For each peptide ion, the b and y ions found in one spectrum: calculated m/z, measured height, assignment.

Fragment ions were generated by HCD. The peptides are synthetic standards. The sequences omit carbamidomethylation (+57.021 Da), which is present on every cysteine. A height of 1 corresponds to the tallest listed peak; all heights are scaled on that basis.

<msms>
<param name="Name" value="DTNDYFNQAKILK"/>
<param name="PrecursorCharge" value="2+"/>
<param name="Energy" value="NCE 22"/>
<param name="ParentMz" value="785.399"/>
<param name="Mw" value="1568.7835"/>
<productMz>147.113 217.082 260.197 373.281 620.340 655.804 677.362 727.886 756.284 814.515 1197.517 1239.673 1310.601 1353.716 1423.685</productMz>
<relInt>0.58 0.18 0.70 0.75 0.35 0.08 1.00 0.36 0.21 0.61 0.40 0.14 0.35 0.18 0.40</relInt>
<label>"y1" "b2" "y2" "y3" "y10^2+" "b11^2+" "y11^2+" "y12^2+" "b6" "y7" "b10" "y10" "b11" "y11" "b12"</label>
</msms>

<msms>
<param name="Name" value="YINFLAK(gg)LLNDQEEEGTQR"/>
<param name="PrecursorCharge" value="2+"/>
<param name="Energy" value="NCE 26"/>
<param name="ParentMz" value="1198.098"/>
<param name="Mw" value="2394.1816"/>
<productMz>175.119 277.155 303.178 391.198 404.225 461.247 538.266 590.289 651.350 719.332 722.387 837.408 848.374 872.927 929.469 964.525 976.433 1003.003 1060.024 1077.609 1091.460 1190.693 1205.503 1304.736 1318.587 1419.763 1431.671 1673.809 1744.846 1934.949</productMz>
<relInt>0.16 0.06 0.10 0.16 0.06 0.31 0.40 0.22 0.26 0.23 0.23 0.04 0.17 0.08 0.13 0.44 0.31 0.18 0.49 0.49 0.38 0.50 1.00 0.13 0.81 0.10 0.59 0.25 0.21 0.07</relInt>
<label>"y1" "b2" "y2" "b3" "y3" "y4" "b4" "y5" "b5" "y6" "b6" "y13^2+" "y7" "y14^2+" "y15^2+" "b7" "y8" "y16^2+" "y17^2+" "b8" "y9" "b9" "y10" "b10" "y11" "b11" "y12" "y13" "y14" "b15"</label>
</msms>

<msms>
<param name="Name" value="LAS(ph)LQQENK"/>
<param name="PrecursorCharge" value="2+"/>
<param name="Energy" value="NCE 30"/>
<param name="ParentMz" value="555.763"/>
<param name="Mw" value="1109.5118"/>
<productMz>147.113 185.128 261.156 323.661 352.127 390.198 499.221 518.257 593.269 646.315 759.400 926.398 997.435</productMz>
<relInt>0.31 0.70 0.53 0.09 0.26 0.32 0.04 0.70 0.09 0.96 0.44 1.00 0.33</relInt>
<label>"y1" "b2" "y2" "y5^2+" "b3" "y3" "y8^2+" "y4" "b5" "y5" "y6" "y7" "y8"</label>
</msms>

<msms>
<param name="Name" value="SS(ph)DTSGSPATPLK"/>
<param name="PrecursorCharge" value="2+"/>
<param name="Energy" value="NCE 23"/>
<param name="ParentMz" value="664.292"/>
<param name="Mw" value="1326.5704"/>
<productMz>147.113 255.038 260.197 357.250 370.065 458.297 471.112 479.764 529.334 537.277 558.144 626.387 702.198 713.419 770.441 857.473 870.288 958.520 971.335 1073.547 1181.472</productMz>
<relInt>0.08 0.09 0.02 1.00 0.12 0.19 0.27 0.12 0.03 0.03 0.07 0.99 0.13 0.29 0.94 0.92 0.03 0.86 0.11 0.12 0.03</relInt>
<label>"y1" "b2" "y2" "y3" "b3" "y4" "b4" "y10^2+" "y5" "y11^2+" "b5" "y6" "b7" "y7" "y8" "y9" "b9" "y10" "b10" "y11" "b12"</label>
</msms>

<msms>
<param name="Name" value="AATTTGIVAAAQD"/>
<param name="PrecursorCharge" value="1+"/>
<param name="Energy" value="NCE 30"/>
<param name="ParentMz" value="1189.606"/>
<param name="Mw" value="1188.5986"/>
<productMz>143.081 244.129 262.103 333.140 404.178 503.246 574.283 616.330 715.398 786.436 857.473</productMz>
<relInt>0.20 0.13 0.36 0.20 0.23 0.78 0.49 1.00 0.83 0.82 0.52</relInt>
<label>"b2" "b3" "y2" "y3" "y4" "b6" "y6" "b7" "b8" "b9" "b10"</label>
</msms>

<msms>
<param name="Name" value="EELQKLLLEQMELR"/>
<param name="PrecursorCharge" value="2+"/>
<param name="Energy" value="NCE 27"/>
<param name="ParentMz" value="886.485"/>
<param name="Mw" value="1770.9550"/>
<productMz>175.119 259.092 288.203 372.177 500.235 636.871 676.345 700.900 741.414 757.442 805.387 821.963 854.498 918.471 967.582 1031.555 1144.639 1272.734 1400.793</productMz>
<relInt>0.10 0.30 0.20 0.20 0.20 0.20 0.30 0.20 0.40 0.40 0.50 0.10 0.30 0.80 0.10 1.00 0.90 0.40 0.10</relInt>
<label>"y1" "b2" "y2" "b3" "b4" "y10^2+" "y5" "y11^2+" "b6" "y12^2+" "y6" "y13^2+" "b7" "y7" "b8" "y8" "y9" "y10" "y11"</label>
</msms>

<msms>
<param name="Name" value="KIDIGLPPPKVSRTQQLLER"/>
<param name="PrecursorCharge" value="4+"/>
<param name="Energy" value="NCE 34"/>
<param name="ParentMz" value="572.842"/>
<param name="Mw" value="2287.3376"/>
<productMz>175.119 242.186 357.213 369.231 417.246 470.297 485.619 517.970 527.319 530.330 550.321 565.817 615.352 623.382 640.403 644.718 679.399 683.060 720.755 727.926 776.452 815.986 824.978 881.520 887.495 910.031 966.573 1024.087</productMz>
<relInt>0.18 0.03 0.03 0.02 0.02 0.01 0.10 0.33 0.12 0.02 0.50 0.04 0.18 0.07 0.48 0.02 0.18 0.03 0.02 1.00 0.71 0.02 0.83 0.02 0.03 0.14 0.01 0.02</relInt>
<label>"y1" "b2" "b3" "b7^2+" "y3" "b4" "y12^3+" "y13^3+" "b5" "y4" "y14^3+" "y9^2+" "y10^2+" "b12^2+" "b6" "y17^3+" "y11^2+" "y18^3+" "y19^3+" "y12^2+" "y13^2+" "b15^2+" "y14^2+" "y15^2+" "y7" "y16^2+" "y17^2+" "y18^2+"</label>
</msms>

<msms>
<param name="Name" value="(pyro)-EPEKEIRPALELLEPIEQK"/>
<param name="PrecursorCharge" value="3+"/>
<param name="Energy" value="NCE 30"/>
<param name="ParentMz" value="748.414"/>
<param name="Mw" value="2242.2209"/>
<productMz>147.113 209.092 259.153 275.171 307.679 338.135 404.214 432.732 466.230 481.259 485.284 516.777 517.298 573.319 595.272 614.351 637.841 690.393 694.383 708.356 743.393 750.925 768.443 815.446 824.985 856.477 863.972 864.457 889.507 920.514 953.554 969.562 985.036 1018.075 1032.547 1049.065 1098.604 1145.631 1274.674 1379.778 1387.758 1500.842 1629.885</productMz>
<relInt>0.36 0.11 0.04 0.46 0.07 0.03 0.22 0.13 0.05 0.02 0.03 0.11 0.08 0.19 0.19 1.00 0.72 0.04 0.81 0.10 0.45 0.41 0.16 0.83 0.25 0.29 0.17 0.26 0.25 0.13 0.05 0.14 0.15 0.05 0.03 0.04 0.07 0.06 0.11 0.02 0.09 0.06 0.13</relInt>
<label>"y1" "b2" "y4^2+" "y2" "y5^2+" "b3" "y3" "b7^2+" "b4" "b8^2+" "y8^2+" "b9^2+" "y4" "b10^2+" "b5" "y5" "b11^2+" "y12^2+" "b12^2+" "b6" "y6" "b13^2+" "y13^2+" "b14^2+" "y14^2+" "y7" "b15^2+" "b7" "y15^2+" "b16^2+" "y16^2+" "y8" "b17^2+" "y17^2+" "b9" "b18^2+" "y9" "b10" "b11" "y12" "b12" "b13" "b14"</label>
</msms>

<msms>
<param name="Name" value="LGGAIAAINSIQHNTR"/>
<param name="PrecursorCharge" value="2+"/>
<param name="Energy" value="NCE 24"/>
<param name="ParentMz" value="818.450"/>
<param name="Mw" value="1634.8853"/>
<productMz>175.119 228.134 276.167 299.171 390.210 412.255 483.293 527.268 554.330 577.307 612.826 655.327 667.414 669.368 704.886 733.397 761.908 768.411 781.457 855.443 868.489 969.486 1082.570 1109.631 1153.607 1224.644 1246.690 1337.728 1360.733</productMz>
<relInt>0.15 0.08 0.16 0.69 0.23 0.28 0.29 0.41 0.55 0.10 0.43 0.39 0.30 0.46 0.10 0.25 0.20 0.23 0.07 0.29 0.09 1.00 0.67 0.05 0.88 0.83 0.11 0.12 0.04</relInt>
<label>"y1" "b3" "y2" "b4" "y3" "b5" "b6" "y4" "b7" "y10^2+" "y11^2+" "y5" "b8" "y12^2+" "y13^2+" "y14^2+" "y15^2+" "y6" "b9" "y7" "b10" "y8" "y9" "b12" "y10" "y11" "b13" "y12" "b14"</label>
</msms>

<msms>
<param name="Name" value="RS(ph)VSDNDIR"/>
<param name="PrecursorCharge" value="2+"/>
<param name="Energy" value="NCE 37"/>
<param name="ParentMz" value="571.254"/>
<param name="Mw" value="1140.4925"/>
<productMz>175.119 288.203 324.107 517.273 625.234 719.332 818.400 854.304</productMz>
<relInt>0.15 1.00 0.02 0.08 0.01 0.04 0.05 0.05</relInt>
<label>"y1" "y2" "b2" "y4" "b5" "y6" "y7" "b7"</label>
</msms>

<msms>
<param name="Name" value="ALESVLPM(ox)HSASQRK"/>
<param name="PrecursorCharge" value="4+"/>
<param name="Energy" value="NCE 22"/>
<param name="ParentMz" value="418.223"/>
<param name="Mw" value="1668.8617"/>
<productMz>185.128 314.171 353.178 390.873 407.220 423.896 452.907 480.738 495.921 500.271 529.264 533.615 585.806 635.340 678.856 813.433</productMz>
<relInt>0.15 0.02 0.10 0.08 0.02 0.01 0.06 0.03 0.05 0.01 1.00 0.01 0.23 0.06 0.06 0.01</relInt>
<label>"b2" "b3" "y9^3+" "y10^3+" "y7^2+" "y11^3+" "y12^3+" "y8^2+" "y13^3+" "b5" "y9^2+" "y14^3+" "y10^2+" "y11^2+" "y12^2+" "y7"</label>
</msms>

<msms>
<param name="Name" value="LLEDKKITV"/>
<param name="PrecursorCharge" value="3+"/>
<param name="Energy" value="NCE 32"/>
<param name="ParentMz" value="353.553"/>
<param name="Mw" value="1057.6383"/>
<productMz>118.086 219.134 227.175 294.708 352.221 416.742 460.313 473.284 588.408 703.435 727.435 832.477</productMz>
<relInt>0.60 1.00 0.15 0.07 0.22 0.19 0.40 0.49 0.37 0.44 0.32 0.24</relInt>
<label>"y1" "y2" "b2" "y5^2+" "y6^2+" "y7^2+" "y4" "y8^2+" "y5" "y6" "b6" "y7"</label>
</msms>